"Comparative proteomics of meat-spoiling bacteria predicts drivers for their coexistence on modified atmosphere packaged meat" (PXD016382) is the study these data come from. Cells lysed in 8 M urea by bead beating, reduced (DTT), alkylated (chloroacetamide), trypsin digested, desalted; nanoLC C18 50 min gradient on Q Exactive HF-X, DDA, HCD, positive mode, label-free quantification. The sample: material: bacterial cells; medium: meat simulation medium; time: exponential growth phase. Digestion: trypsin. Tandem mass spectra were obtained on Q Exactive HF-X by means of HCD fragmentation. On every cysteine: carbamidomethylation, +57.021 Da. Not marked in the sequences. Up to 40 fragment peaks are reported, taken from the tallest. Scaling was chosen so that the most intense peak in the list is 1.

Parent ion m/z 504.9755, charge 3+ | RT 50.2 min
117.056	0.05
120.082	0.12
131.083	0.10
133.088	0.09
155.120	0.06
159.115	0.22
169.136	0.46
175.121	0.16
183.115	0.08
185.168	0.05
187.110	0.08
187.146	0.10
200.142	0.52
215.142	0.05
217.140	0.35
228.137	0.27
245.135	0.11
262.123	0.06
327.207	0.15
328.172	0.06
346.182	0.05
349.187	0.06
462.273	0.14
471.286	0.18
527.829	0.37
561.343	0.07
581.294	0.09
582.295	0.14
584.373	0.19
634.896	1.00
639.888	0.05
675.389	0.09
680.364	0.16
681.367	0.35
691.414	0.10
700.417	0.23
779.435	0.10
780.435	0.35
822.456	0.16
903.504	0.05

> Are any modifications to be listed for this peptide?
Modifications to report: none.

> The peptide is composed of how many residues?
Length: 13 residues.

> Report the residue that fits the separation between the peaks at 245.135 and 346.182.
The gap equals 101.047 and corresponds to threonine (T), which has a residue mass of 101.048.

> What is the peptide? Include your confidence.
LMTIIGTRPEIIR, probability 99%

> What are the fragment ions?
175.121 y1; 187.146 internal TI-CO; 215.142 internal TI; 217.140 a2; 245.135 b2; 328.172 b3-H2O; 346.182 b3; 471.286 y8++; 527.829 y9++; 584.373 y10++; 634.896 y11++; 691.414 y12-H2O++; 700.417 y12++
Likely co-fragmented peptide: SVFNVLSSR (2+, m/z 504.78): 187.110 b2; 349.187 y3; 462.273 y4; 561.343 y5; 675.389 y6; 822.456 y7